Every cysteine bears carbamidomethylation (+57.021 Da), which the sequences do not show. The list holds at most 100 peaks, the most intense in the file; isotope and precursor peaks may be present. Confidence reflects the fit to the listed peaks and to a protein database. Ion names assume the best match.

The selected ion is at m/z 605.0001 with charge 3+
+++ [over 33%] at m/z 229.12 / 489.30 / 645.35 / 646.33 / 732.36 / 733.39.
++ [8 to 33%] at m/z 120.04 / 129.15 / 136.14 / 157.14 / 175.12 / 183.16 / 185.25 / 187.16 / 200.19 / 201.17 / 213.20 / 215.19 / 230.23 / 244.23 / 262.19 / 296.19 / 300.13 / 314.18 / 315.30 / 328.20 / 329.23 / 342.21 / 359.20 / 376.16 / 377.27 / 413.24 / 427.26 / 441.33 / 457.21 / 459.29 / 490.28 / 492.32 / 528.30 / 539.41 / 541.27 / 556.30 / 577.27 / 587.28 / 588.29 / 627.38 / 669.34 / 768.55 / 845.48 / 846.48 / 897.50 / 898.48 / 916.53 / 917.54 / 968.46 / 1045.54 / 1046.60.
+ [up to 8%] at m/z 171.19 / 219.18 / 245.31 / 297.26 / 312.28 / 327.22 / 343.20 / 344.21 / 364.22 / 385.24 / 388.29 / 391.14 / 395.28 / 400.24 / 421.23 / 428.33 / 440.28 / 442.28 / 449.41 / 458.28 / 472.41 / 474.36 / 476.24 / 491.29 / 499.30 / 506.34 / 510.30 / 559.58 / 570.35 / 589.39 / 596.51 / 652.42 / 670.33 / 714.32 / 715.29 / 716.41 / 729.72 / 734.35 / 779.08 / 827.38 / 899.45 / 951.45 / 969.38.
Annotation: {"157.14": "y1-H2O", "175.12": "y1", "201.17": "a3", "229.12": "b3", "262.19": "y2", "342.21": "b4", "359.20": "y3-NH3", "376.16": "y3", "449.41": "b9^2+", "457.21": "b5", "489.30": "y4", "490.28": "y4 13C", "528.30": "a6", "541.27": "b11^2+", "556.30": "b6", "570.35": "y5-H2O", "588.29": "y5", "589.39": "y5 13C", "627.38": "y6-H2O", "645.35": "y6", "646.33": "y6 13C", "652.42": "b7-NH3", "669.34": "b7", "732.36": "y7", "733.39": "y7 13C", "768.55": "b8", "845.48": "y8", "846.48": "y8 13C", "897.50": "b9", "916.53": "y9", "951.45": "b10-NH3", "968.46": "b10", "969.38": "b10 13C", "1045.54": "y10", "1046.60": "y10 13C"}
Sequences that fit:
  GGNIDVLVQ[Deamidated]ALSGVLNSR	fairly high, 90%
Modifications: deamidation on Q9 | Calculated monoisotopic mass: 1811.9741 Da | Error: +2.4 ppm | Matched intensity: 54% | Cleavages seen: 15 of 17 | Measured neutral mass: 1811.978 Da

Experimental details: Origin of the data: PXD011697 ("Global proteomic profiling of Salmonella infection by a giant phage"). Organism of origin: Salmonella phage SPN3US. The protein sample was treated with trypsin for digestion. The instrument was Orbitrap Fusion Lumos. Fragment tolerance: 0.5 m/z.